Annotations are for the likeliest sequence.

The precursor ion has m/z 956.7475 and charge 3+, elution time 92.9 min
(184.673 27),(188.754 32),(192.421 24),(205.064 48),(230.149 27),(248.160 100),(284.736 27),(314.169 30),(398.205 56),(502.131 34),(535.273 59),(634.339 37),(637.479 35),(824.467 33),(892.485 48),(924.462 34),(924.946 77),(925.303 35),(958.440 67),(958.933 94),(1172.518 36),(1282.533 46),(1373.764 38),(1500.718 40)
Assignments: 205.064 [b2], 230.149 [y2-H2O], 248.160 [y2], 398.205 [b5-CH4SO], 535.273 [y5], 634.339 [y6], 958.440 [y17²⁺], 958.933 [y17²⁺ iso1]
Matches:
1) GM(ox)GSLGAM(ox)SEPEGSSDRYFQDVSAETK, probability 0.60
2) anything else, probability 0.40
Observed mass: 2867.221 Da

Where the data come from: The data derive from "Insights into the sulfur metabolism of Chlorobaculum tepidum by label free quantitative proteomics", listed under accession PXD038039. The sample material stems from Chlorobaculum tepidum TLS. Conditions of this sample: material: whole cell lysate; time: 40 hours post incubation. For digestion, trypsin was used. The data were collected using HCD fragmentation.